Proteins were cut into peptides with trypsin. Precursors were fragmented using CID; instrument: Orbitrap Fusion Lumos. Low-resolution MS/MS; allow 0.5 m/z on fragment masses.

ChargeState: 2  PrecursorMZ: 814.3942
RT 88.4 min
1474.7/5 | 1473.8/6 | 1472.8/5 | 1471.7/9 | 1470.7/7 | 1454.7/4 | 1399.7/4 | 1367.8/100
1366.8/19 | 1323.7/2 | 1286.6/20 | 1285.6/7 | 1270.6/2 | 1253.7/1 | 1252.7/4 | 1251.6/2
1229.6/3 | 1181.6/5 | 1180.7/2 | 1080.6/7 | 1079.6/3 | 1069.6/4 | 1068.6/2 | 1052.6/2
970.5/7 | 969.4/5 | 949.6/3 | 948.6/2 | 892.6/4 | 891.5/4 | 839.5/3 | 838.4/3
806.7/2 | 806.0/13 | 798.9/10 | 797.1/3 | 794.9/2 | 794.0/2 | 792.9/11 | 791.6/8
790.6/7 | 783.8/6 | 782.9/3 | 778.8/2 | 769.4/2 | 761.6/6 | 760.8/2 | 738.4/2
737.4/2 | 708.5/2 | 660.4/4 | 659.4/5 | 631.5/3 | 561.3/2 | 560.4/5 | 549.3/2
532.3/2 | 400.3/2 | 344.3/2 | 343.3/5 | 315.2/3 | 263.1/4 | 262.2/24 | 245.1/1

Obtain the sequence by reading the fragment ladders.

Precursor m/z 814.3942, charge 2+, neutral mass 1626.774 Da.

Reading from the C-terminal end, the y series starts at water plus a proton (19.018):
y2 262.2: +243.2 = a gap, perhaps D + Q, or E + N, or G + W, or R + S
y? 549.3: +287.1 = a gap, perhaps M + R, or T + W
y? 737.4: +188.1 = a gap, perhaps G + M, or S + T
y? 838.4: +101.0 = T
y? 969.4: +131.0 = M
y? 1285.6: +316.2 = a gap, perhaps C(+57.02) + R
From the last y ion to the whole peptide (MH+): 342.2 = L/I with the terminal +229.16

b series read N-terminus first; origin at a proton (1.007):
b1 343.3: +342.3 = L/I with the terminal +229.16
b2 400.3: +57.0 = G
b3 560.4: +160.1 = C(+57.02)
b4 659.4: +99.0 = V
b5 790.6: +131.2 = M
b6 891.5: +100.9 = T
b7 948.6: +57.1 = G
b8 1079.6: +131.0 = M
b9 1180.7: +101.1 = T
b10 1251.6: +70.9 = A
b11 1366.8: +115.2 = D
From the last b ion to the whole peptide (MH+, less water): 243.0 = a gap, perhaps D + Q, or E + N, or G + W, or R + S

So far the sequence reads [TMT6plex]-LGC[Carbamidomethyl]VMTGMTAD<243.2>, with masses in place of the unread parts. Mass does not tell L from I, so L stands for either.

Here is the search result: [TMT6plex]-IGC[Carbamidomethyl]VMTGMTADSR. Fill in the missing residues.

243.2: SR, 243.133 by calculation
Total: 1626.773 Da calculated, 1626.774 Da from the precursor.

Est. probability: 99%
Labelled peaks: 262.2 y2, 315.2 a1, 343.3 b1, 400.3 b2, 549.3 y5, 560.4 b3, 561.3 b3 iso1, 631.5 a4, 659.4 b4, 737.4 y7, 790.6 b5, 838.4 y8, 891.5 b6, 948.6 b7, 969.4 y9, 1079.6 b8, 1180.7 b9, 1251.6 b10, 1285.6 y12, 1366.8 b11